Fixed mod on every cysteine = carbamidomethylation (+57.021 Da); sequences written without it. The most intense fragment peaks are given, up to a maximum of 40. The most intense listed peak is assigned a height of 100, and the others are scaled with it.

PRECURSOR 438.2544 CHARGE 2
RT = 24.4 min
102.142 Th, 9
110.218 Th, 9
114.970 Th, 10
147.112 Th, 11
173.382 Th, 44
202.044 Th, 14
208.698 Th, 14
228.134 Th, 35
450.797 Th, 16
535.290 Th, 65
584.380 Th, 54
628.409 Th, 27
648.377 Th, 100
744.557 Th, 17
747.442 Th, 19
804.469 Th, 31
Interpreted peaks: 147.112 -> y1 +K; 535.290 -> y4 +QM(ox)L; 648.377 -> y5 +L; 747.442 -> y6 +V; 804.469 -> y7 +G; 228.134 -> b3 +AGV; 584.380 -> y5-CH4SO
Proposed sequence: AGVLQM(ox)LK
Probability: 0.99
Modified residues: oxidation on M6
Formula: C38H70N10O11S
Precursor mass error: -0.4 ppm
Intensity explained: 66%
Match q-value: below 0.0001
Protein: 3-oxoacyl-[acyl-carrier-protein] reductase FabG (fabG4, A0A0D8FQT8)
Position in protein: 158-165
Residues the ladder does not order: Q5-L7

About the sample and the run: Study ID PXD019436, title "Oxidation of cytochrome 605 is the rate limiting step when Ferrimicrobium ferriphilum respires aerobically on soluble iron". Species: Ferrimicrobium acidiphilum DSM 19497. Conditions of this sample: strain: DSM 19497; material: cells. The digestion used trypsin. MS instrument: Orbitrap Fusion | fragmentation: HCD.